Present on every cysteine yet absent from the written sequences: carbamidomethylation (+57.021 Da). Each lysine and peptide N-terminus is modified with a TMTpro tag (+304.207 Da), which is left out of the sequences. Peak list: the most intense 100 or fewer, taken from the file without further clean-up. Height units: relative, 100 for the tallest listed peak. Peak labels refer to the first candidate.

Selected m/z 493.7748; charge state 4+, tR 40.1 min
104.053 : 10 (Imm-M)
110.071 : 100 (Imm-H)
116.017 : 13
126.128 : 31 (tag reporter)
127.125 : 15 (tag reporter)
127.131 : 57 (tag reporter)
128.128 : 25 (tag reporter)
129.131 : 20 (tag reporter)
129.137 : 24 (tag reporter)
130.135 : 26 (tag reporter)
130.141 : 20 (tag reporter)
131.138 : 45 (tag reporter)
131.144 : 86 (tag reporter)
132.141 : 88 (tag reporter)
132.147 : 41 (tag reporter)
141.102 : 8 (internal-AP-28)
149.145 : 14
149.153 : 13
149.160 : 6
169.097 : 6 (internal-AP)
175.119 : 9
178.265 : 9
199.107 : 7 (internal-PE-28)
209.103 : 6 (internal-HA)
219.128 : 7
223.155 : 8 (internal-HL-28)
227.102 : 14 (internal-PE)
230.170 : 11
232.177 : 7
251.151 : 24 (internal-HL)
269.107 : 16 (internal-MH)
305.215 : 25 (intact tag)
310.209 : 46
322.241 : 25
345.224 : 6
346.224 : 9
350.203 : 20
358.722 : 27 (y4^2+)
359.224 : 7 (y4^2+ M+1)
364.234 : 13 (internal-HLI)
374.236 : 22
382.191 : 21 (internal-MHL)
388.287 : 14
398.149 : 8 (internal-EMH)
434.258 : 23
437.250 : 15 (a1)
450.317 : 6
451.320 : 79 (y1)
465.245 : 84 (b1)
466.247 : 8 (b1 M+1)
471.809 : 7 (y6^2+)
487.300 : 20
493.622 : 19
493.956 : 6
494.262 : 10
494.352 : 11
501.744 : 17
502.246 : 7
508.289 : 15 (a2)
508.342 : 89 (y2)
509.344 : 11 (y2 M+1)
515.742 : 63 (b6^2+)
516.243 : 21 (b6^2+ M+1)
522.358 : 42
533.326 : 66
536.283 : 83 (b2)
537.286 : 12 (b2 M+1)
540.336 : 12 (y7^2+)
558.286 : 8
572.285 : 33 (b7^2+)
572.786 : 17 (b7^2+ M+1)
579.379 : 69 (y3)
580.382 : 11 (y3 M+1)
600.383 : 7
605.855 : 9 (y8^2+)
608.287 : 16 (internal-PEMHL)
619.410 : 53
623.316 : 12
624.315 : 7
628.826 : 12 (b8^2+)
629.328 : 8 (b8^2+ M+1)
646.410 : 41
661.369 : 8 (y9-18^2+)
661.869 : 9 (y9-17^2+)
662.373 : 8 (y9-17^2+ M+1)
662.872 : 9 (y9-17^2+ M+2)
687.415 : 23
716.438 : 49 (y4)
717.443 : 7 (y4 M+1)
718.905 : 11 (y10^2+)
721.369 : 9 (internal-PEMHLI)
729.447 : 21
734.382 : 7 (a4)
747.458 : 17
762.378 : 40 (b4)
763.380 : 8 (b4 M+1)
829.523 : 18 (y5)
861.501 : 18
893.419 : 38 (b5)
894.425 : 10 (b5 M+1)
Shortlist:
#1 CAPEMHLIHAGK	99%
Mods: only the fixed ones | Molecular formula: C74[13C]14H144N20[15N]4O22S2 | Monoisotopic mass: 1971.0680 Da | Precursor mass error: +1.1 ppm | Intensity explained: 72% | Bonds covered: 10 of 11 | Taxon: Mus musculus | Observed mass: 1971.070 Da | Order not fixed by the main ion series: P3-E4

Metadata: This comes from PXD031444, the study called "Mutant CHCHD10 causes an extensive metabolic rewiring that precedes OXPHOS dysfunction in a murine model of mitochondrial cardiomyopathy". The biological source of the sample is Mus musculus. Experimental condition: material: heart. The digest was prepared with trypsin. These are HCD spectra acquired on Orbitrap Fusion Lumos.